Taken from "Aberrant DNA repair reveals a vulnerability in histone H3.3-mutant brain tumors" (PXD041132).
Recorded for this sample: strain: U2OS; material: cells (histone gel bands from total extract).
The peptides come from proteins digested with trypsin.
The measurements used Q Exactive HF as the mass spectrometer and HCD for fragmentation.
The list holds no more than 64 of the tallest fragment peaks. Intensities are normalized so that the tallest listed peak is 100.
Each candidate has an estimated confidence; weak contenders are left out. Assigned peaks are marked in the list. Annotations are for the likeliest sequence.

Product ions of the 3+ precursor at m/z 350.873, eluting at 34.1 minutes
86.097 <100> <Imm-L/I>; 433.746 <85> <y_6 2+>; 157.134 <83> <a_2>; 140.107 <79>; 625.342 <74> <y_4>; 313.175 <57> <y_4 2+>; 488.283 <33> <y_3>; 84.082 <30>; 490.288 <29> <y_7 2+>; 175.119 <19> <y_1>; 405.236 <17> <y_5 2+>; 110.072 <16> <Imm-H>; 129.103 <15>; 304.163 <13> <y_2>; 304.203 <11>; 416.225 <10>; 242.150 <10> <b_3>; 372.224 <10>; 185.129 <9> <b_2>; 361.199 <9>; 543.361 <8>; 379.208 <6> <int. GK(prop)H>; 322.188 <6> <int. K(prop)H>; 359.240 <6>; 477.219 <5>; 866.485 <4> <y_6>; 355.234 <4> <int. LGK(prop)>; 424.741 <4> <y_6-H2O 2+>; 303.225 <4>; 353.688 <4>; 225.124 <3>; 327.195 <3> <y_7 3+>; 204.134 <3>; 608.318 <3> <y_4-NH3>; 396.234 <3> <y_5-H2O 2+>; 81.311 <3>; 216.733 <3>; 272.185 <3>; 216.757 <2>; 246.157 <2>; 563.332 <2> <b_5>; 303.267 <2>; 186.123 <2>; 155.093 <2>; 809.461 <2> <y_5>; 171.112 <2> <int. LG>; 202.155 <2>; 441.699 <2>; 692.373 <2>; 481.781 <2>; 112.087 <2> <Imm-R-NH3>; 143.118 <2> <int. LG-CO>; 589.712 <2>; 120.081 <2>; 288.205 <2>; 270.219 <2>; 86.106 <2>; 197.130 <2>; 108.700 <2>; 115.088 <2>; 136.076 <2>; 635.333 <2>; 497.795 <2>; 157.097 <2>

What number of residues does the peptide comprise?
The peptide has 8 residues.

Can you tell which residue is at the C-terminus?
Residue: arginine (R).

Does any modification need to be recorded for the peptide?
Yes - propionylation on K4 and propionylation on K6.

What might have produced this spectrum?
  ALGK(prop)HK(prop)ER (very likely, 90%)